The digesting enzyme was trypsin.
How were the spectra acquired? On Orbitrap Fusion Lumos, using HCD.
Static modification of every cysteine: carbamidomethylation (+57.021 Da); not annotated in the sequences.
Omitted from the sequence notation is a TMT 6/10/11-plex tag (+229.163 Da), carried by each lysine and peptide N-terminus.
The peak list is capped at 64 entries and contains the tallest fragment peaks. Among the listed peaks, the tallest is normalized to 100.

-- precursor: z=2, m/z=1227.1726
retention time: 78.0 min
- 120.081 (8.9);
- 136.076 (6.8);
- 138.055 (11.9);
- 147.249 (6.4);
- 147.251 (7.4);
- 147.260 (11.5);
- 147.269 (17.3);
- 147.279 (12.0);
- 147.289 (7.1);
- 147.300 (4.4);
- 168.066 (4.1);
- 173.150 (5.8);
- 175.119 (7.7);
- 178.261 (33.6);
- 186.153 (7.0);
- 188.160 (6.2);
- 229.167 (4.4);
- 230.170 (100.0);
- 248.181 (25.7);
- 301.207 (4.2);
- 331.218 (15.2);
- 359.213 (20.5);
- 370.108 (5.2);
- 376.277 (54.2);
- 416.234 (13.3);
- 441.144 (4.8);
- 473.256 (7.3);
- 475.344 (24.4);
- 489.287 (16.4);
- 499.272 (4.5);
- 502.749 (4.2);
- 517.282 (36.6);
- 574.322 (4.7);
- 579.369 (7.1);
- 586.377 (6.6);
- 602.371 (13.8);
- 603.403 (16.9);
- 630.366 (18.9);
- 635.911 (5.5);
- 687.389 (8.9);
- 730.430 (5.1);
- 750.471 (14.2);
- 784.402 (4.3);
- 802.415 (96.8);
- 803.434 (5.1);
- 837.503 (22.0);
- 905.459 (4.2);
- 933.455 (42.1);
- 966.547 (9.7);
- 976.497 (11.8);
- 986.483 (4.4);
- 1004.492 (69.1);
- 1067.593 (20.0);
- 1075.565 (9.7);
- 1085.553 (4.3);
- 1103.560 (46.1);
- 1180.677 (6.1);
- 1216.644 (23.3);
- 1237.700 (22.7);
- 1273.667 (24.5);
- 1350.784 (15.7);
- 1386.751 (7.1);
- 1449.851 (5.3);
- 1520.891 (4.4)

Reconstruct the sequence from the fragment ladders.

The precursor ion (m/z 1227.1726, charge 2+) has a neutral mass of 2452.331 Da.

y ions: C-terminus first, starting mass water plus a proton (19.018):
y1 376.277: +357.259 = K(+229.16)
y2 475.344: +99.067 = V
y3 603.403: +128.059 = Q
y4 750.471: +147.068 = F
y5 837.503: +87.032 = S
y6 966.547: +129.044 = E
y7 1067.593: +101.046 = T
y8 1180.677: +113.084 = L/I
y9 1237.700: +57.023 = G
y10 1350.784: +113.084 = L/I
y11 1449.851: +99.067 = V
y12 1520.891: +71.040 = A
MH+ exceeds the last y ion by 932.45, corresponding to a gap, not read here

From the N-terminus, the b series, with one proton (1.007) as its origin:
b1 359.213: +358.206 = E with the terminal +229.16
b2 416.234: +57.021 = G
b3 517.282: +101.048 = T
b4 630.366: +113.084 = L/I
b5 687.389: +57.023 = G
b6 802.415: +115.026 = D
b7 933.455: +131.040 = M
b8 1004.492: +71.037 = A
b9 1103.560: +99.068 = V
b10 1216.644: +113.084 = L/I
b11 1273.667: +57.023 = G
b12 1386.751: +113.084 = L/I

Peptide matched to the spectrum: EGTIGDMAVLGITESFQVK, computed mass 2452.329 Da. These steps cannot tell L from I.

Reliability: 99%
Peak labels:
ion	m/z
y1 +K	376.28
y2 +V	475.34
y3 +Q	603.40
y4 +F	750.47
y5 +S	837.50
y6 +E	966.55
y7 +T	1067.59
y8 +I	1180.68
y9 +G	1237.70
y10 +L	1350.78
y11 +V	1449.85
y12 +A	1520.89
b1 +E	359.21
b2 +G	416.23
b3 +T	517.28
b4 +I	630.37
b5 +G	687.39
b6 +D	802.42
b7 +M	933.46
b8 +A	1004.49
b9 +V	1103.56
b10 +L	1216.64
b11 +G	1273.67
b12 +I	1386.75
y3-NH3	586.38
b3-H2O	499.27
b6-H2O	784.40
b8-H2O	986.48
b9-H2O	1085.55
a1	331.22
a3	489.29
a4	602.37
a7	905.46
a8	976.50
a9	1075.57
immonium F	120.08
cleaved tag	230.17